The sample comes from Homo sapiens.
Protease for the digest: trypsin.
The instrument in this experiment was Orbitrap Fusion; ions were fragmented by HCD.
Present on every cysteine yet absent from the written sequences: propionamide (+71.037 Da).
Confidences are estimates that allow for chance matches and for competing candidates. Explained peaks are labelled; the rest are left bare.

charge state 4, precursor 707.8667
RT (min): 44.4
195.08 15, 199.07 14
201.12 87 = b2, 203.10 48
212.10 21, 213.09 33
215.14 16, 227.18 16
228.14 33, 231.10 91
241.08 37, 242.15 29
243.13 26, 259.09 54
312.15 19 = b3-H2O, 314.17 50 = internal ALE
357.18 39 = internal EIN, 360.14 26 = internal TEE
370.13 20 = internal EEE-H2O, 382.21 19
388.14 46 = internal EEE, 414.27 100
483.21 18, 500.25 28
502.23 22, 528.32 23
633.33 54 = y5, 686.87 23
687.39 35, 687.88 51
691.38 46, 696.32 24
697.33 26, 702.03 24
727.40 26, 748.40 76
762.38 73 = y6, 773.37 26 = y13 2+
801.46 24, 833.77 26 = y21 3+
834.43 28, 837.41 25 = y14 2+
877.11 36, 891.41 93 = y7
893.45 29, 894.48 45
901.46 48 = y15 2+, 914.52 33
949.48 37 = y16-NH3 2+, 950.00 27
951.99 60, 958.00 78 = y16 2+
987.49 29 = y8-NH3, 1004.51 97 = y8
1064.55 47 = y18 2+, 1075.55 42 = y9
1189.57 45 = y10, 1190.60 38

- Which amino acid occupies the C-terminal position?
  K (lysine).

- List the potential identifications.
  VTEEEINVLKQDLQNALEESERNK, 99%

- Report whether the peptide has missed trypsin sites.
  Cleavage did not occur after K10 and R22; the total is 2.

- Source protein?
  Ankycorbin (RAI14, Q9P0K7), residues 527 to 550.